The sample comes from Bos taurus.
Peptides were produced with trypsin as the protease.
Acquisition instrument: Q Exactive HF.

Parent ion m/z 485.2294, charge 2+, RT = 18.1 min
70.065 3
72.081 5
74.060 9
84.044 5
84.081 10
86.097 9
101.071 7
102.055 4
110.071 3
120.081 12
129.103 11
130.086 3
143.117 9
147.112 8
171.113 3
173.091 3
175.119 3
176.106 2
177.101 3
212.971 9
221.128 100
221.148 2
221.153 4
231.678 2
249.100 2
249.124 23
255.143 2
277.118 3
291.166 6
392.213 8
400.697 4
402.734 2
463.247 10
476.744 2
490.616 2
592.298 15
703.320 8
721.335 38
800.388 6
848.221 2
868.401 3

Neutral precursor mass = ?
The calculation (m/z − 1.00728) × 2 returns 968.444 Da.

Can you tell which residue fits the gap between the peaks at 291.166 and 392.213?
The step is 101.047; threonine (T) has residue mass 101.048 and matches it.

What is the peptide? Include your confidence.
1. TFEEATGSK | 0.99

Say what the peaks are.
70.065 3 unknown
72.081 5 unknown
74.060 9 a1
84.044 5 immonium E-H2O
84.081 10 immonium K-NH3
86.097 9 unknown
101.071 7 unknown
102.055 4 immonium E
110.071 3 unknown
120.081 12 immonium F
129.103 11 y1-H2O
130.086 3 y1-NH3
143.117 9 unknown
147.112 8 y1
171.113 3 unknown
173.091 3 int(AT)
175.119 3 unknown
176.106 2 unknown
177.101 3 unknown
212.971 9 unknown
221.128 100 a2
221.148 2 unknown
221.153 4 unknown
231.678 2 unknown
249.100 2 unknown
249.124 23 b2
255.143 2 unknown
277.118 3 int(FE)
291.166 6 y3
392.213 8 y4
400.697 4 unknown
402.734 2 unknown
463.247 10 y5
476.744 2 unknown
490.616 2 unknown
592.298 15 y6
703.320 8 y7-H2O
721.335 38 y7
800.388 6 unknown
848.221 2 unknown
868.401 3 y8